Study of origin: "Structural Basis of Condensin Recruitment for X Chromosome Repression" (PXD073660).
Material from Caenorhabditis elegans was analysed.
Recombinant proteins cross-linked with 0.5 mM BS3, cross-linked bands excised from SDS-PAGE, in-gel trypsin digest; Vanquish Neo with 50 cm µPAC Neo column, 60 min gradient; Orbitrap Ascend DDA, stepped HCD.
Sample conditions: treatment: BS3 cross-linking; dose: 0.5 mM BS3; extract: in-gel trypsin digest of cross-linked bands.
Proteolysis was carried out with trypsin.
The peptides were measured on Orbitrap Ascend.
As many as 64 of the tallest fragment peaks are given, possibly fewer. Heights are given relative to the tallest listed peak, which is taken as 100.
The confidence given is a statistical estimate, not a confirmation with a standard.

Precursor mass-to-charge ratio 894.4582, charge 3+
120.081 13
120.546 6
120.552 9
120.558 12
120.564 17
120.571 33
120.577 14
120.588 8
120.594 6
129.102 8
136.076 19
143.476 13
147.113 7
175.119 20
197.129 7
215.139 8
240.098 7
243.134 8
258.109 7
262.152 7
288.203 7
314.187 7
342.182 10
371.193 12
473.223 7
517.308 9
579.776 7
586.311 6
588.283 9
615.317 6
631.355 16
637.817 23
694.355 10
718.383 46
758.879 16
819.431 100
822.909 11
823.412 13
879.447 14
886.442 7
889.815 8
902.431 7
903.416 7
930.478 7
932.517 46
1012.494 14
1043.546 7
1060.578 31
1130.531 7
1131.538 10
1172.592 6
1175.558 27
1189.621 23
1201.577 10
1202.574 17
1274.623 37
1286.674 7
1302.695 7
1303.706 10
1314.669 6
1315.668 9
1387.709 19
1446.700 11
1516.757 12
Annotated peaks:
mz,ion
819.43,y7
932.52,y8
718.38,y6
1060.58,y9
1189.62,y10
175.12,y1
136.08,imm Y
631.36,y5
371.19,internal LEQ
1303.71,y11 13C
517.31,y4
1043.55,y9-NH3
288.20,y2
1302.70,y11
1172.59,y10-NH3
586.31,y10-H2O++
Proposed peptide: [Carbamidomethyl]-TDSLSMPSIQYVLEQLTSNQTLR
ID confidence: unlikely, 25%
Next best: TD[Carbamidomethyl]SLSMPSIQYVLEQLTSNQTLR, unlikely, 5%; none of these, likely, 70%
Neutral mass: 2680.353 Da